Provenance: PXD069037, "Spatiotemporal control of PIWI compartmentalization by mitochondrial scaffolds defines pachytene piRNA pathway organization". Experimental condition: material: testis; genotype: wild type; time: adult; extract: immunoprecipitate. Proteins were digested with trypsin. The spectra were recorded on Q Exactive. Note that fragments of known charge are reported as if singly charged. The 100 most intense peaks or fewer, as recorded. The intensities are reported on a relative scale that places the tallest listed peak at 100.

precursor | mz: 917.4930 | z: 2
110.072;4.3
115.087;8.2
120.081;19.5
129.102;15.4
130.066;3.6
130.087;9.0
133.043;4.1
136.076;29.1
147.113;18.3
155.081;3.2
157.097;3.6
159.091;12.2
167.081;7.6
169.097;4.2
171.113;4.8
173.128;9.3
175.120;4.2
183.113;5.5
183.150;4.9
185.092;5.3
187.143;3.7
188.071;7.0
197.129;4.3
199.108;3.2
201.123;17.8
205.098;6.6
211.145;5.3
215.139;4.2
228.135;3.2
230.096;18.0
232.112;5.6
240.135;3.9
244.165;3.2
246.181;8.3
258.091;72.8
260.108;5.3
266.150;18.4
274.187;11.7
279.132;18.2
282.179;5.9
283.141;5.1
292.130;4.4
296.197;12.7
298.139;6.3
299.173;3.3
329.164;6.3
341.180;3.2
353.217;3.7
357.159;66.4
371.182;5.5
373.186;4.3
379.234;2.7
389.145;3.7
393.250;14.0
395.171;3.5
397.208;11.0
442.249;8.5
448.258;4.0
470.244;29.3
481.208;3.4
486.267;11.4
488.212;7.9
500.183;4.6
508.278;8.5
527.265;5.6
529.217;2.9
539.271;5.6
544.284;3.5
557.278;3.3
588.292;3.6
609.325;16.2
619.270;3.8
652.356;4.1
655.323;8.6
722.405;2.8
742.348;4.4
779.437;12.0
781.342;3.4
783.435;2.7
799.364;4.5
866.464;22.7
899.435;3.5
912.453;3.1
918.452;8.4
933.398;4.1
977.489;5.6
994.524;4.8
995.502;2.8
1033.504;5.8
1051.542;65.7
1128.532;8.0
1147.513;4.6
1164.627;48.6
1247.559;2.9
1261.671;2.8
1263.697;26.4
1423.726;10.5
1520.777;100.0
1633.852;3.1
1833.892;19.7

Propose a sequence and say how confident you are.
LSIPC[+57.0215]VLGQSGITDFVK
Match probability: 99%
Other possibilities: none

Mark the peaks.
1520.777 y14, 258.091 int(PC[+57.0215]), 357.159 int(PC[+57.0215]V), 1051.542 y10, 1164.627 y11, 470.244 int(IPC[+57.0215]V), 1263.697 y12, 866.464 y8, 120.081 imm. F, 147.113 y1, 230.096 int(PC[+57.0215]-CO), 201.123 b2, 609.325 y5, 129.102 y1-H2O, 393.250 y3, 296.197 b3-H2O, 779.437 y7, 1423.726 y13, 173.128 a2, 130.087 y1-NH3, 655.323 int(PC[+57.0215]VLGQ), 508.278 y4, 246.181 y2, 977.489 y9-NH3, 527.265 int(PC[+57.0215]VLG), 232.112 int(C[+57.0215]V-CO), 183.113 b2-H2O, 211.145 int(IP), 260.108 int(C[+57.0215]V), 183.150 int(IP-CO), 994.524 y9, 171.113 int(LG), 197.129 int(IT-H2O), 215.139 int(IT), 133.043 imm. C(cam), 187.143 int(IT-CO), 299.173 int(LGQ), 1633.852 y15, 722.405 y6

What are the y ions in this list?
y1, y2, y3, y4, y5, y6, y7, y8, y9, y10, y11, y12, y13, y14 and y15.

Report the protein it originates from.
L-lactate dehydrogenase C chain (Ldhc, P00342), residues 289 to 305.

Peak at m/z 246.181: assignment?
m/z 246.181 = y2; the last 2 residues (VK), charge 1+.

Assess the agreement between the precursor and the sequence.
The calculated m/z comes out at 917.4926, for an error of +0.5 ppm.